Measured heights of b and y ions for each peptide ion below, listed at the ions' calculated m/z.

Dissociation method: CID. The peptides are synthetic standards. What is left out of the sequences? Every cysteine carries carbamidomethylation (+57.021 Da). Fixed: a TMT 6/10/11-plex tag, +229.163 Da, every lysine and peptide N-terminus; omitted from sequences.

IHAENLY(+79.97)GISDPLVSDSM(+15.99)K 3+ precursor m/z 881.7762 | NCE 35
[
343.254 = 2 b1
376.276 = 11 y1
397.722 = 3 b5++
454.264 = 4 b6++
456.239 = 2 y6++
480.313 = 11 b2
512.781 = 6 y7++
523.311 = 6 y2
551.350 = 2 b3
561.307 = 26 y8++
575.778 = 15 b7++
604.289 = 51 b8++
610.343 = 17 y3
618.821 = 5 y9++
660.831 = 21 b9++
662.337 = 10 y10++
680.393 = 5 b4
704.347 = 7 b10++
718.879 = 4 y11++
725.370 = 22 y4
747.390 = 5 y12++
761.861 = 100 b11++
794.436 = 13 b5
810.387 = 24 b12++
812.402 = 100 y5
866.929 = 22 b13++
868.904 = 4 y13++
907.520 = 10 b6
911.471 = 22 y6
916.463 = 58 b14++
925.446 = 2 y14++
959.979 = 7 b15++
982.468 = 1 y15++
1017.493 = 20 b16++
1024.555 = 4 y7
1046.989 = 1 y16++
1061.009 = 4 b17++
1082.508 = 1 y17++
1121.607 = 37 y8
1134.526 = 7 b18++
1150.550 = 9 b7
1151.037 = 6 y18++
1207.571 = 3 b8
1236.634 = 9 y9
1320.655 = 13 b9
1323.666 = 13 y10
1407.687 = 2 b10
1522.714 = 29 b11
]

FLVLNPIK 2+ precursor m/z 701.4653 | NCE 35
[
350.731 = 1 y4++
376.276 = 45 y1
377.239 = 30 b1
489.360 = 11 y2
490.323 = 46 b2
586.413 = 99 y3
589.391 = 100 b3
813.540 = 57 y5
816.518 = 77 b5
912.608 = 32 y6
913.571 = 10 b6
1025.692 = 27 y7
1026.655 = 23 b7
]

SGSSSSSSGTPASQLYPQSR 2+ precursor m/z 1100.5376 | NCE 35
[
317.202 = 3 b1
374.224 = 3 b2
390.210 = 1 y3
461.256 = 9 b3
487.262 = 59 y4
548.288 = 8 b4
573.799 = 1 y10++
635.320 = 9 b5
650.326 = 31 y5
652.833 = 1 y12++
722.352 = 13 b6
739.865 = 1 y14++
763.410 = 21 y6
809.384 = 11 b7
870.413 = 1 y17++
891.468 = 13 y7
896.416 = 16 b8
913.929 = 5 y18++
942.440 = 5 y19++
953.437 = 18 b9
978.500 = 60 y8
1049.537 = 5 y9
1054.485 = 68 b10
1146.590 = 100 y10
1151.538 = 2 b11
1222.575 = 14 b12
1247.638 = 9 y11
1304.659 = 24 y12
1309.607 = 9 b13
1391.691 = 24 y13
1437.666 = 19 b14
1478.723 = 17 y14
1550.750 = 35 b15
1565.755 = 17 y15
1652.787 = 12 y16
1713.813 = 51 b16
1739.819 = 11 y17
1826.852 = 3 y18
1883.873 = 10 y19
1938.924 = 1 b18
]

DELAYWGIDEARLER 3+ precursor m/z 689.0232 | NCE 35
[
287.177 = 3 y4++
304.162 = 5 y2
322.696 = 36 y5++
345.197 = 15 b1
387.217 = 84 y6++
417.246 = 11 y3
444.730 = 5 y7++
474.240 = 21 b2
501.272 = 7 y8++
529.783 = 8 y9++
573.347 = 9 y4
587.324 = 25 b3
622.823 = 23 y10++
644.384 = 12 y5
658.361 = 65 b4
704.354 = 5 y11++
739.873 = 17 y12++
773.426 = 12 y6
796.415 = 39 y13++
821.424 = 61 b5
824.912 = 11 b12++
860.936 = 24 y14++
881.454 = 13 b13++
888.453 = 7 y7
945.975 = 100 b14++
1001.537 = 3 y8
1007.504 = 15 b6
1058.559 = 3 y9
1064.525 = 19 b7
1177.609 = 5 b8
1292.636 = 33 b9
1421.679 = 9 b10
]

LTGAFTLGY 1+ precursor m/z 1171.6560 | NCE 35
[
343.254 = 4 b1
444.302 = 10 b2
501.323 = 14 b3
572.361 = 39 b4
719.429 = 61 b5
820.477 = 92 b6
829.409 = 4 y8
933.561 = 100 b7
990.582 = 83 b8
]

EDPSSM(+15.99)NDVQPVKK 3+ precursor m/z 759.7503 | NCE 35
[
359.213 = 7 b1
367.270 = 2 y2++
376.276 = 10 y1
465.331 = 48 y4++
474.240 = 100 b2
529.360 = 15 y5++
571.292 = 2 b3
578.895 = 59 y6++
636.408 = 3 y7++
658.325 = 5 b4
693.429 = 3 y8++
733.534 = 12 y2
745.357 = 6 b5
832.602 = 2 y3
892.392 = 3 b6
902.506 = 95 y12++
929.655 = 33 y4
951.488 = 10 b13++
960.019 = 7 y13++
1006.435 = 2 b7
1057.713 = 13 y5
1121.462 = 24 b8
1156.782 = 4 y6
1220.530 = 6 b9
1348.589 = 6 b10
]

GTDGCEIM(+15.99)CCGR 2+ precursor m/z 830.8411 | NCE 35
[
287.192 = 2 b1
388.239 = 4 b2
392.171 = 1 y3
406.664 = 2 y6++
503.266 = 100 b3
552.202 = 4 y4
560.288 = 2 b4
699.237 = 3 y5
720.318 = 3 b5
812.321 = 10 y6
849.361 = 11 b6
941.364 = 1 y7
962.445 = 13 b7
1101.394 = 1 y8
1109.480 = 5 b8
1158.416 = 63 y9
1269.511 = 1 b9
1273.443 = 2 y10
1374.490 = 2 y11
1486.563 = 2 b11
]